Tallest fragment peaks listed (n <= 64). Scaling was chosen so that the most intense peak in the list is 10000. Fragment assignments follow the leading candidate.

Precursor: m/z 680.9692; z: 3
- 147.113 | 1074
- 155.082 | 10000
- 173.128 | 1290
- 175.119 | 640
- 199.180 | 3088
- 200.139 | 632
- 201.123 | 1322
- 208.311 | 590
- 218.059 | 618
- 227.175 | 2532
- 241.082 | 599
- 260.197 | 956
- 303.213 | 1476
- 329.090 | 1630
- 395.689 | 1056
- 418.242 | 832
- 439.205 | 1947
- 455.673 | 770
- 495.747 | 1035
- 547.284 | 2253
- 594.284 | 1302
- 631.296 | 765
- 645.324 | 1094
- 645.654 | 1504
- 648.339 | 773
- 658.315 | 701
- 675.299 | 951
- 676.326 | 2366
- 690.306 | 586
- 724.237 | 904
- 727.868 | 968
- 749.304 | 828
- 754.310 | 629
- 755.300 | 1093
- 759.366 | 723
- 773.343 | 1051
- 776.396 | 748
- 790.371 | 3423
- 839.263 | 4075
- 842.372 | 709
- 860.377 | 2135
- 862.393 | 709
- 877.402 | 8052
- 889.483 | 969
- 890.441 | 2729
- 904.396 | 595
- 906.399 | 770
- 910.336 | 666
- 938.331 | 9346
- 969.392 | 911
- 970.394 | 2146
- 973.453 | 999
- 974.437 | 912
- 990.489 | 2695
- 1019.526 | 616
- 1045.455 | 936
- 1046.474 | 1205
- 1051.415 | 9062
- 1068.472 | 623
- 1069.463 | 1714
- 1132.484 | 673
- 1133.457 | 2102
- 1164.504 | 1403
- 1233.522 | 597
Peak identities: 147.11 (y1 +K); 303.21 (y2 +R); 418.24 (y3 +D); 547.28 (y4 +E); 676.33 (y5 +E); 790.37 (y6 +N); 395.69 (y6^2); 877.40 (y7 +S); 439.21 (y7^2); 990.49 (y8 +L); 495.75 (y8^2); 727.87 (y12^2); 218.06 (b2 +C[+57.0215]G); 329.09 (b3 +Q[-17.0265]); 724.24 (b6 +EEH); 839.26 (b7 +D); 938.33 (b8 +V); 1051.42 (b9 +L); 1164.50 (b10 +L); 658.32 (y5-H2O); 773.34 (y6-NH3); 860.38 (y7-NH3); 973.45 (y8-NH3); 1233.52 (b11-H2O); 910.34 (a8); 675.30 (precursor-NH3^3); 173.13 (internal LS-CO); 199.18 (internal LL-CO); 201.12 (internal LS); 227.18 (internal LL); 241.08 (internal Q[-17.0265]E)
Potential peptides:
  C[+57.0215]GQ[-17.0265]EEHDVLLSNEEDRK (75%)
Precursor neutral mass: 2039.886 Da

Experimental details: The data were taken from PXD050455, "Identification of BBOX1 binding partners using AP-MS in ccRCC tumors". The sample originates from Homo sapiens. The sample: material: cell-derived xenograft tumor; extract: HA-agarose immunoprecipitate, tryptic digest. Proteins were cut into peptides with trypsin. Fragmentation: HCD; instrument: Q Exactive HF.